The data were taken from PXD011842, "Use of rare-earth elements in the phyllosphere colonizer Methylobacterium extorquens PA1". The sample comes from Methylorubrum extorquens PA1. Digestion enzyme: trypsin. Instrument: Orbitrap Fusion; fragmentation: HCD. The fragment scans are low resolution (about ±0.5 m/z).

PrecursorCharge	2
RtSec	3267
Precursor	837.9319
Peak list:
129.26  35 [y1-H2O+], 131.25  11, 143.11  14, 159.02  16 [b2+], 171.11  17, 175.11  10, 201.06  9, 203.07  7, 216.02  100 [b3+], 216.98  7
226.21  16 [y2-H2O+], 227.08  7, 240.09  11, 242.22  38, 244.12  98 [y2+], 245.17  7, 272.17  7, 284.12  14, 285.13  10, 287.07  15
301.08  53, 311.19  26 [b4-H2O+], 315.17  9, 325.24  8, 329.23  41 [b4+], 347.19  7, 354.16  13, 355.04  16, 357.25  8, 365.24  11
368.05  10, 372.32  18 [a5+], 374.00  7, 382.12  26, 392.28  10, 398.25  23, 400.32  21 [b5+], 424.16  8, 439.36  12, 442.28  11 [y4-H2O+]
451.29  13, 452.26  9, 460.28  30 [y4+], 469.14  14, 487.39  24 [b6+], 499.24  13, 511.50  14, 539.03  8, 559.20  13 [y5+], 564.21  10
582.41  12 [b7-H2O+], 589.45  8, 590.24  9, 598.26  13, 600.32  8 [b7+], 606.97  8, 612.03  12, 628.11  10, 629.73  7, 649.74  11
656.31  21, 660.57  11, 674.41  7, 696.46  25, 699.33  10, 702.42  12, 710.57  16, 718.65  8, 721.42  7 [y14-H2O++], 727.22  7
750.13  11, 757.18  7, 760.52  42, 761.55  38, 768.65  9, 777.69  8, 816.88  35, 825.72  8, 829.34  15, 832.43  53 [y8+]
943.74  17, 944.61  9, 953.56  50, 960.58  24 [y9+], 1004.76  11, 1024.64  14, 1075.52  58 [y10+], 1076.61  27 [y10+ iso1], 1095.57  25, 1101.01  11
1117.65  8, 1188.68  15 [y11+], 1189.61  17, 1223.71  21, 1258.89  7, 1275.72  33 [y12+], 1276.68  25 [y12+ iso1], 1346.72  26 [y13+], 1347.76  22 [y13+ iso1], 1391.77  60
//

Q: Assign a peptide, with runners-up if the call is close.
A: SAGLASLDQATTVTDPK (0.99)

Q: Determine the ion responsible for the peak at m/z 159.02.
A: The annotation at m/z 159.02 is b2+, which stands for the first 2 residues (SA), charge 1+.

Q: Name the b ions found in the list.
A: b2, b3, b4, b5, b6 and b7.

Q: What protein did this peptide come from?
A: Glycine--tRNA ligase beta subunit (glyS, B7KUK7), residues 88 to 104.